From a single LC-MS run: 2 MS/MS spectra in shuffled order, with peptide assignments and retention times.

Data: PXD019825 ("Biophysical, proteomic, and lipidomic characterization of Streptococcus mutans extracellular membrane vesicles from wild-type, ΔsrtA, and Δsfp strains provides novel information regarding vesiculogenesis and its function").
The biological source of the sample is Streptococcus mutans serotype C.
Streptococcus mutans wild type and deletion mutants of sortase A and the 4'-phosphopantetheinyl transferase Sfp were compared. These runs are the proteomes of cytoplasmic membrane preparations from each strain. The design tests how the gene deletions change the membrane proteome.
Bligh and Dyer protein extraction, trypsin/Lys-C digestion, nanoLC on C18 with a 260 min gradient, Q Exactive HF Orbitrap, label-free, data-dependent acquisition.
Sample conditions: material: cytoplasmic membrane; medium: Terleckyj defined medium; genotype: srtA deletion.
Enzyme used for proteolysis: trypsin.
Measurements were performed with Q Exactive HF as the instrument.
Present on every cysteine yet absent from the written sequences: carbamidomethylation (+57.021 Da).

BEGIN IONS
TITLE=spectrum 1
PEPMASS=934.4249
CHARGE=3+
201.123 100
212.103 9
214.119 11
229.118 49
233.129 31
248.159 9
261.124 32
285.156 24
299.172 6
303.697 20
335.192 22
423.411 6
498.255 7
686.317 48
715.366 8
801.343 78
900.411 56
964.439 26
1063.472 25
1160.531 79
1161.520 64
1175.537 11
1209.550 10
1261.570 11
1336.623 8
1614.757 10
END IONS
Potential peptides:
  DIMDFWRPNYTTTPYVN[Deamidated]GMYSTK (firm)
Annotation: 201.123 is a2, 212.103 is int(PN), 229.118 is b2, 233.129 is int(PY-CO), 248.159 is y2, 261.124 is int(PY), 335.192 is y3, 498.255 is y4, 686.317 is y6, 801.343 is y7, 900.411 is y8, 964.439 is b7, 1063.472 is y9, 1160.531 is y10, 1175.537 is b9, 1261.570 is y11
RT: 114.0 min

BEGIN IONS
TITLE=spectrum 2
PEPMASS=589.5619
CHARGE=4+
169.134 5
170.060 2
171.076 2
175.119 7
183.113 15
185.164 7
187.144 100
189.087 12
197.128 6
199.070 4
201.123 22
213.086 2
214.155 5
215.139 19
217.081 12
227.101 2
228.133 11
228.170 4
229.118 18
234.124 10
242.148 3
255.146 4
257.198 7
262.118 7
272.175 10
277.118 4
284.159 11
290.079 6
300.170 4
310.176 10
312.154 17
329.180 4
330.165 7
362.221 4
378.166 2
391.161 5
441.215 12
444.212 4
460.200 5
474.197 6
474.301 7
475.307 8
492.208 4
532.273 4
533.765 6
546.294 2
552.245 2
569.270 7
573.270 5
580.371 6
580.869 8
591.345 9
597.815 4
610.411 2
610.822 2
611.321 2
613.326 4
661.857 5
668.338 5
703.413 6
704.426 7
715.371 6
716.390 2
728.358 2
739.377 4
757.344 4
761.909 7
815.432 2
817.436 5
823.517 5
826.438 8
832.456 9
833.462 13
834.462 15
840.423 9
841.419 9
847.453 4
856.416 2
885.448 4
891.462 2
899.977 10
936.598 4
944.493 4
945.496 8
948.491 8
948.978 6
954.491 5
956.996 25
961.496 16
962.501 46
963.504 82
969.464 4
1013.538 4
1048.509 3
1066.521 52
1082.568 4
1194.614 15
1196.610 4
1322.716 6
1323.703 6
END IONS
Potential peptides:
  IDTINFQ[Deamidated]TVKKPETAVQMYK (good)
  IDTIN[Deamidated]FQTVKKPETAVQMYK (speculative)
Positional isomers that this scan does not fully resolve.
Annotation under the best match: 201.123 is a2, 229.118 is b2, 310.176 is y2, 312.154 is b3-H2O, 329.180 is int(TIN), 330.165 is b3, 378.166 is int(FQ[Deamidated]T), 391.161 is int(NFQ[Deamidated]), 441.215 is y3, 492.208 is int(NFQ[Deamidated]T), 533.765 is y9++, 552.245 is y4-NH3, 569.270 is y4, 597.815 is y10++, 661.857 is y11++, 668.338 is y5, 739.377 is y6, 761.909 is y13++, 817.436 is y14-H2O++, 826.438 is y14++, 840.423 is y7, 891.462 is y15-NH3++, 899.977 is y15++, 948.491 is y16-NH3++, 956.996 is y16++, 969.464 is y8, 1013.538 is y17++, 1048.509 is y9-H2O, 1066.521 is y9, 1194.614 is y10, 1322.716 is y11
RT: 63.9 min